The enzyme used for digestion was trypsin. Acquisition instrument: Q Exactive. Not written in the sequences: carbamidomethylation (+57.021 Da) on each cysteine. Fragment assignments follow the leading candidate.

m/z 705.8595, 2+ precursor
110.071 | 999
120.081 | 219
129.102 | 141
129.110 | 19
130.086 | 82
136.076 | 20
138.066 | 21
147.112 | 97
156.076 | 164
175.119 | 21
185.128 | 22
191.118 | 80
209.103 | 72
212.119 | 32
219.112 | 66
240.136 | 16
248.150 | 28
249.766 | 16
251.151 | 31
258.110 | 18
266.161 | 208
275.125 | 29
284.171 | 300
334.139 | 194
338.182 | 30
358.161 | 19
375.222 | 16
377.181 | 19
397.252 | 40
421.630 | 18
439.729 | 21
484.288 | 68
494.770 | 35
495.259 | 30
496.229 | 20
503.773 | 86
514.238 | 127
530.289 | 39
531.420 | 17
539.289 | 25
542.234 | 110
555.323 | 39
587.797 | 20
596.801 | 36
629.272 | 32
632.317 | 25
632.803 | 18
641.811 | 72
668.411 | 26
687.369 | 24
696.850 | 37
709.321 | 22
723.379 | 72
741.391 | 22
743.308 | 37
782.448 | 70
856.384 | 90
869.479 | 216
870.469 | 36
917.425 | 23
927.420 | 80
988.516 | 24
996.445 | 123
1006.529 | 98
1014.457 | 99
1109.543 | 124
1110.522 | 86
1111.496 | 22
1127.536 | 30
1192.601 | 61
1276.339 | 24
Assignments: y(1) +K at 147.112 | y(2) +H at 284.171 | y(3) +I at 397.252 | y(4) +S at 484.288 | y(5) +A at 555.323 | y(6) +L at 668.411 | y(7) +N at 782.448 | y(8) +S at 869.479 | y(9) +H at 1006.529 | y(9) 2+ at 503.773 | y(10) 2+ +A at 539.289 | y(11) +D at 1192.601 | y(11) 2+ at 596.801 | y(12) 2+ +A at 632.317 | b(2) +FA at 219.112 | b(3) +D at 334.139 | b(5) +AH at 542.234 | b(6) +S at 629.272 | b(7) +N at 743.308 | b(8) +L at 856.384 | b(9) +A at 927.420 | b(10) +S at 1014.457 | b(11) +I at 1127.536 | b(12) 2+ +H at 632.803 | y(1)-H2O at 129.102 | y(1)-NH3 at 130.086 | y(2)-H2O at 266.161 | y(9)-H2O at 988.516 | y(9)-H2O 2+ at 494.770 | y(9)-NH3 2+ at 495.259 | y(10)-H2O 2+ at 530.289 | y(11)-H2O 2+ at 587.797 | b(10)-H2O at 996.445 | b(11)-H2O at 1109.543 | b(11)-NH3 at 1110.522 | a(2) at 191.118 | a(5) at 514.238 | p-H2O 2+ at 696.850 | internal-LA at 185.128 | internal-AH at 209.103 | internal-IH at 251.151 | internal-ADA at 258.110 | internal-SIH at 338.182 | immonium H at 110.071 | immonium F at 120.081
Best match: FADAHSNLASIHK (confidence 0.99)
Modified residues: none; Precursor error: -0.5 ppm; Explained intensity: 85%; Cleavages seen: 12 of 12; Peptide ends: one end was not made by the enzyme